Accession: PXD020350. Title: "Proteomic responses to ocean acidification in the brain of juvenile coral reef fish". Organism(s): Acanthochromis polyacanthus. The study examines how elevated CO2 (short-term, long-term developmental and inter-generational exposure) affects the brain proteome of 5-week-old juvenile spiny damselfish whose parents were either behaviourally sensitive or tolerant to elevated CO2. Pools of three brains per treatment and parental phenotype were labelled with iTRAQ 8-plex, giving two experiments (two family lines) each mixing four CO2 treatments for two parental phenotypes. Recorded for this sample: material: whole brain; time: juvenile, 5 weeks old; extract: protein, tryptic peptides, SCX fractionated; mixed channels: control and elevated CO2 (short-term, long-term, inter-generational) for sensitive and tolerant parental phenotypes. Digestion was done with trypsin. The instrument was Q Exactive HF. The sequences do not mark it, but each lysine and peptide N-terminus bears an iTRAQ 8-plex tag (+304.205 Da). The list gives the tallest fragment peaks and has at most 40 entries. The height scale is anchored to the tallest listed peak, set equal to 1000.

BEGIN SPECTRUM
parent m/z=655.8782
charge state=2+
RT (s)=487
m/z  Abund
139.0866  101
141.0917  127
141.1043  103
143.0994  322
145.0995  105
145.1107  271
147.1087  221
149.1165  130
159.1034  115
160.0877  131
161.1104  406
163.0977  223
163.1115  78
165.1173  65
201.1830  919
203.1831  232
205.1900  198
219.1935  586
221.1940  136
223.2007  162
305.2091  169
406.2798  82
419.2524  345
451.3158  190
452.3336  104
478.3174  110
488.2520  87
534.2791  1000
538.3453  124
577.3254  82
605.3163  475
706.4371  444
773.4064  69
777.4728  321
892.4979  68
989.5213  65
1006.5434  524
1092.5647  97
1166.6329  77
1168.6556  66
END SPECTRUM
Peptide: NDAPASK, 99%
Mods: only the fixed ones | Molecular formula: C42[13C]14H95N15[15N]2O18 | Error: -2.5 ppm | Share of listed intensity explained: 36% | Bond coverage: 5 of 6 | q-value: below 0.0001 | Source protein: Brain abundant membrane attached signal protein 1 (A0A3Q1H150) | Protein positions: 76-82 | Taxon: Acanthochromis polyacanthus | Observed mass: 1309.742 Da
Ions assigned: y1 +K 451.3158, y2 +S 538.3453, y4 +PA 706.4371, y5 +A 777.4728, y6 +D 892.4979, b1 +N 419.2524, b2 +D 534.2791, b3 +A 605.3163, b5 +PA 773.4064, a3 577.3254, cleaved tag 305.2091